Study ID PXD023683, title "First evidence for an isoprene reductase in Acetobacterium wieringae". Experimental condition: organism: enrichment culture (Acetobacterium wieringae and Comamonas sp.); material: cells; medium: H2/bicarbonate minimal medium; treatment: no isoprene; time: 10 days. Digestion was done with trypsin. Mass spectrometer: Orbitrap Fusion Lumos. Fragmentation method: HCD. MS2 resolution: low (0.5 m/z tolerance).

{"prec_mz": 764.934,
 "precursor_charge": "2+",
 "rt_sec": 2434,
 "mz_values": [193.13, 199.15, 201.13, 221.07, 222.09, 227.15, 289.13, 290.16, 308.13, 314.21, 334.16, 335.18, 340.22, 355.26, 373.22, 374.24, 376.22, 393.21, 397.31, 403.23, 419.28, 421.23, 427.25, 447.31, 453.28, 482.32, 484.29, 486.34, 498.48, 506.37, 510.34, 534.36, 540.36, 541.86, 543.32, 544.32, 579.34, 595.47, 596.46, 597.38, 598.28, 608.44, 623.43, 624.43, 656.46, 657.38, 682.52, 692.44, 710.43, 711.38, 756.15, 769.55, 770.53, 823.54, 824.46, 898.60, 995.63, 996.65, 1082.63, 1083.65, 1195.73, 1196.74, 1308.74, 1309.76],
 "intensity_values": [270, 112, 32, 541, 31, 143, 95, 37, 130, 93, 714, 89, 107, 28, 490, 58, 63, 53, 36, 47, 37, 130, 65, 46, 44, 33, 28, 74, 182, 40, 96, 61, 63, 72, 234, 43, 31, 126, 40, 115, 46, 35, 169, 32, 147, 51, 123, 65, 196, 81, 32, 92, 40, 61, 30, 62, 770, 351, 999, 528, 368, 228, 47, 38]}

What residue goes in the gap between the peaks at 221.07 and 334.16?
The spacing comes out at 113.09. That corresponds to leucine or isoleucine (L/I), residue mass 113.08.

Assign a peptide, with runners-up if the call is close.
GYLISPEILGLPEK - very strong, 99%

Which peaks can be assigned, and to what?
373.22 [y3+], 486.34 [y4+], 543.32 [y5+], 656.46 [y6+], 769.55 [y7+], 898.60 [y8+], 995.63 [y9+], 498.48 [y9++], 1082.63 [y10+], 541.86 [y10++], 1195.73 [y11+], 1308.74 [y12+], 221.07 [b2+], 334.16 [b3+], 447.31 [b4+], 534.36 [b5+], 355.26 [y3-H2O+], 193.13 [a2+], 419.28 [a4+], 506.37 [a5+], 374.24 [y3+ isotope], 544.32 [y5+ isotope], 657.38 [y6+ isotope], 770.53 [y7+ isotope], 996.65 [y9+ isotope], 1083.65 [y10+ isotope], 1196.74 [y11+ isotope], 1309.76 [y12+ isotope]

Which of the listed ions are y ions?
y3, y4, y5, y6, y7, y8, y9, y10, y11 and y12.